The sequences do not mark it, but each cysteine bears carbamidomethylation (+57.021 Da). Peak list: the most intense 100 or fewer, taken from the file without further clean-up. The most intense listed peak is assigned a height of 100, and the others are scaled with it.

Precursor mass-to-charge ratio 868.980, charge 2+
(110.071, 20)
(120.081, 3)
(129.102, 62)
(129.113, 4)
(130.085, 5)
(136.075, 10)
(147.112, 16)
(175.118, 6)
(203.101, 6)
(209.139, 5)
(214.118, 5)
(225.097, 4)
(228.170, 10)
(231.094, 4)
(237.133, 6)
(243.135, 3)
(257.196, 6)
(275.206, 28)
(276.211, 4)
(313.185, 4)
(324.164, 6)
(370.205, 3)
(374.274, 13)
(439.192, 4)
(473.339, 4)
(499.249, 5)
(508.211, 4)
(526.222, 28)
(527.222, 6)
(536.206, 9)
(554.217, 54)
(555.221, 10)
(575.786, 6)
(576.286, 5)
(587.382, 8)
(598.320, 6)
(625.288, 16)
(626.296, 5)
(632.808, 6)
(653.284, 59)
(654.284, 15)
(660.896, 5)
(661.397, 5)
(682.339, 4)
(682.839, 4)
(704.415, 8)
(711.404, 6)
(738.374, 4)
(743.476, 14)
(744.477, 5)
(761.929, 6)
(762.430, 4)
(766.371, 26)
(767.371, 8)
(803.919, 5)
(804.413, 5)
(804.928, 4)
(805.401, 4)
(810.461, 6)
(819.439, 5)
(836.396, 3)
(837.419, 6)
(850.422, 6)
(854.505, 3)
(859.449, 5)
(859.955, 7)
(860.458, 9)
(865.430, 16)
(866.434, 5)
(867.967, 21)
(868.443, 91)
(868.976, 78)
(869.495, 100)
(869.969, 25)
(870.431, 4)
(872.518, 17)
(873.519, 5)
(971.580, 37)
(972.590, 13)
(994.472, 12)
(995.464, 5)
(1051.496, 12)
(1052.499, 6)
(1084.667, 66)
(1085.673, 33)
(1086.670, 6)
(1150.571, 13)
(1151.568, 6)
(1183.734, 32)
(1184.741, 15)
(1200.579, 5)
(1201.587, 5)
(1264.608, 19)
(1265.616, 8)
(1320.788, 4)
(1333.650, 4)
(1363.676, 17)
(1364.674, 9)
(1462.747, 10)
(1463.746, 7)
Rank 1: VDDSHVIVEGVNVVKK
Est. probability: 99%
PTMs: none
Formula: C76H129N21O25
Share of listed intensity explained: 73%
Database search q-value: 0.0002
Observed mass: 1735.945 Da
Fragment assignments:
y1: 147.11
y2: 275.21
y3: 374.27
y4: 473.34
y5: 587.38
y7: 743.48
y8: 872.52
y9: 971.58
y10: 1084.67
y11: 1183.73
y12: 1320.79
y12 2+: 660.90
y13 2+: 704.42
y14 2+: 761.93
y15 2+: 819.44
b5: 554.22
b6: 653.28
b7: 766.37
b8: 865.43
b9: 994.47
b10: 1051.50
b11: 1150.57
b11 2+: 575.79
b12: 1264.61
b12 2+: 632.81
b13: 1363.68
b13 2+: 682.34
b14: 1462.75
y1-H2O: 129.10
y1-NH3: 130.09
y2-H2O: 257.20
y8-H2O: 854.51
b5-H2O: 536.21
a5: 526.22
a6: 625.29
a7: 738.37
prec-NH3 2+: 860.46
prec 2+: 868.98
internal HV-CO: 209.14
internal VN: 214.12
internal SH: 225.10
internal VK: 228.17
internal HV: 237.13
internal VNV: 313.19
internal SHV: 324.16
internal GVNV: 370.21
internal DSHV: 439.19
immonium H: 110.07
y2 iso1: 276.21
a5 iso1: 527.22
b5 iso1: 555.22
b11 2+ iso1: 576.29
a6 iso1: 626.30
b6 iso1: 654.28
y12 2+ iso1: 661.40
b13 2+ iso1: 682.84
y7 iso1: 744.48
y14 2+ iso1: 762.43
b7 iso1: 767.37
b8 iso1: 866.43
y8 iso1: 873.52
y9 iso1: 972.59
b10 iso1: 1052.50
y10 iso1: 1085.67
y10 iso2: 1086.67
b11 iso1: 1151.57
y11 iso1: 1184.74
b12 iso1: 1265.62
b13 iso1: 1364.67
b14 iso1: 1463.75

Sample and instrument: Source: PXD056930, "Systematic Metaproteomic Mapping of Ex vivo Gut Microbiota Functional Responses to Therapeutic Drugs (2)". Conditions of this sample: organism: human gut metagenome; material: feces (ex vivo cultured gut microbiota). Protein digestion was performed with trypsin. MS/MS on Orbitrap Exploris 480, fragmentation by HCD.